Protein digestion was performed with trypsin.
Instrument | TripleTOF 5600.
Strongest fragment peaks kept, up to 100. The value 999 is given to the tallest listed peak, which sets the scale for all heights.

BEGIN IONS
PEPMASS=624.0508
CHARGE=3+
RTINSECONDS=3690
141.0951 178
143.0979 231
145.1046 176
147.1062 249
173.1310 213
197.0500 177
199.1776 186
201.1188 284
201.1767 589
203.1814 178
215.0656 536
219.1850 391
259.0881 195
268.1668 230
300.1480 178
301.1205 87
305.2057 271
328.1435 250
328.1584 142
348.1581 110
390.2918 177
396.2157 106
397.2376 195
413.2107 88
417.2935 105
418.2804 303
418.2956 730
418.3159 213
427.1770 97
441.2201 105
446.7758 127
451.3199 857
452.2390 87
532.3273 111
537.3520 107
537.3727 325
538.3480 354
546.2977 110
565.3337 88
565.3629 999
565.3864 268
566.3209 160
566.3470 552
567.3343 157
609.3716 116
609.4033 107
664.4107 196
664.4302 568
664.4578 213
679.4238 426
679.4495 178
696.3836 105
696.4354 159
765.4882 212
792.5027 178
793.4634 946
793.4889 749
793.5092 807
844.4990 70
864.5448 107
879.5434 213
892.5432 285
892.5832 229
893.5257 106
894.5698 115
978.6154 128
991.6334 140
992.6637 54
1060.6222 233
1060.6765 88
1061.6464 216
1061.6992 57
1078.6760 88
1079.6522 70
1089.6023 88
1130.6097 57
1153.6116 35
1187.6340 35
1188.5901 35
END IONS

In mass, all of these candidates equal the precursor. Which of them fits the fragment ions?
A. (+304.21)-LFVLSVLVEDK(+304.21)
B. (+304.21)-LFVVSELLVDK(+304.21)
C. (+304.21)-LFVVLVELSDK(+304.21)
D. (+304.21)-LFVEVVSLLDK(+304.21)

D
Match counts for b and y ions: 6 for A, 5 for B, 5 for C and 11 for D.

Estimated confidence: very high
Peak assignments:
b1: 418.2956
y1: 451.3199
a2: 537.3727
b2: 565.3629
y2: 566.3470
b3: 664.4302
y3: 679.4238
y4: 792.5027
b4: 793.4634
a5: 864.5448
y5: 879.5434
b5: 892.5432
y6: 978.6154
b7-H2O: 1060.6222
y7-NH3: 1060.6765